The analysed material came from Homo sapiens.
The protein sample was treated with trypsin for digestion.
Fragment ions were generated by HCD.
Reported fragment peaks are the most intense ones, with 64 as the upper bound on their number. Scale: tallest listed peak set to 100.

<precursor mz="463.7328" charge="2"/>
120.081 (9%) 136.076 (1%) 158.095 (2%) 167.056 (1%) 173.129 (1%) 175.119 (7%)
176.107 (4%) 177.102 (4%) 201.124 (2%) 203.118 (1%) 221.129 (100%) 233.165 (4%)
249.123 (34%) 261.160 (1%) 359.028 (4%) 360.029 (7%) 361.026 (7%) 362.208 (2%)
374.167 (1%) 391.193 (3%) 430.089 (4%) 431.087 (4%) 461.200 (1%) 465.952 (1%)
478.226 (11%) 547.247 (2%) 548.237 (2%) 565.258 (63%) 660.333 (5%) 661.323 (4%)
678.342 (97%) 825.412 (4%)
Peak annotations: 175.119 y1, 391.193 y3, 478.226 y4, 565.258 y5, 678.342 y6, 825.412 y7, 249.123 b2, 362.208 b3, 158.095 y1-NH3, 374.167 y3-NH3, 461.200 y4-NH3, 547.247 y5-H2O, 660.333 y6-H2O, 221.129 a2, 173.129 internal-LS-CO, 201.124 internal-LS, 233.165 internal-FL-CO, 261.160 internal-FL, 120.081 imm F
Matches:
1. TFLSSSER [99%]
Modifications: none
Elemental formula: C39H63N11O15
Precursor error: +0.6 ppm
Explained intensity: 89%
Bond coverage: 6 of 7
Taxon: Homo sapiens
Residues the ladder does not order: S6-E7